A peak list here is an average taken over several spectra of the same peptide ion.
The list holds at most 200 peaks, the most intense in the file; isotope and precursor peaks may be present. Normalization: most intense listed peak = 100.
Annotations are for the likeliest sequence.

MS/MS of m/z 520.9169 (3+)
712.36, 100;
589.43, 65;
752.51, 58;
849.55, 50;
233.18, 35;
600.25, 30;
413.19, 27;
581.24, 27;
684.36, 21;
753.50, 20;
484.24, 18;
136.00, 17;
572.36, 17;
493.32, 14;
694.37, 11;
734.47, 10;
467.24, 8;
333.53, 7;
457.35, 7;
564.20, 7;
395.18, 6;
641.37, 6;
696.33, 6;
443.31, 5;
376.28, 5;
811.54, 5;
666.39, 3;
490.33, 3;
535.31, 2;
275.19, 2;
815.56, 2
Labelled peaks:
- y5+, 589.43
- y6+ +Y, 752.51
- y7+ +P, 849.55
- b3+ +C[Carbamidomethyl]HD, 413.19
- b4+ +A, 484.24
- b6+ +DL, 712.36
- y5-NH3+, 572.36
- y6-H2O+, 734.47
- b3-H2O+, 395.18
- b5-H2O+, 581.24
- b6-H2O+, 694.37
- a6+, 684.36
- immonium Y, 136.00
- y6+ iso1, 753.50
Rank 1: C[Carbamidomethyl]HDADLPYTIDLK (fairly high)
Mods: carbamidomethylation on C1; Monoisotopic mass: 1559.7290 Da; Matched intensity: 75%; Bond coverage: 5 of 12

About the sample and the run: The sample derives from Zea mays. Dissociation method: HCD. The fragment scans are low resolution (about ±0.5 m/z).